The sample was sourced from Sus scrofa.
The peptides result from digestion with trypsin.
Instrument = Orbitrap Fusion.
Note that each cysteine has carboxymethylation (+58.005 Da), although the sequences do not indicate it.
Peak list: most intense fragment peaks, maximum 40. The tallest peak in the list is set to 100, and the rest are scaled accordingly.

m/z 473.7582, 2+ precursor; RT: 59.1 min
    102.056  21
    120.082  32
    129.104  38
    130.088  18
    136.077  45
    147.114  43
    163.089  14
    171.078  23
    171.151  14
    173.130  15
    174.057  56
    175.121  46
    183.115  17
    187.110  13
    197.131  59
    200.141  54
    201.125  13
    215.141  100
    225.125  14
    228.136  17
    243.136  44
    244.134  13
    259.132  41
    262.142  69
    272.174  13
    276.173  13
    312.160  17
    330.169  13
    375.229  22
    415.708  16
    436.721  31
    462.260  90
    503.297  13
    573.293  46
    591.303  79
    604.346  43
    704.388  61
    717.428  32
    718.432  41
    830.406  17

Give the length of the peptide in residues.
Length: 8 residues.

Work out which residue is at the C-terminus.
Lysine, written K.

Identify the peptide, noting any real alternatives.
ELLESLDK (99%)

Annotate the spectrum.
102.056: a1
129.104: y1-H2O
130.088: y1-NH3
147.114: y1
173.130: internal SL-CO
183.115: internal SL-H2O
201.125: internal SL
215.141: a2
225.125: b2-H2O
243.136: b2
244.134: y2-H2O
262.142: y2
312.160: internal LES-H2O
330.169: internal LES
375.229: y3
462.260: y4
573.293: y5-H2O
591.303: y5
704.388: y6

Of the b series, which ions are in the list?
b2.

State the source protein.
PZP alpha-2-macroglobulin like (PZP, A0A8D0PV72), residues 1215 to 1222 (shared; other genes: 43).

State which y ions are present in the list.
y1, y2, y3, y4, y5 and y6.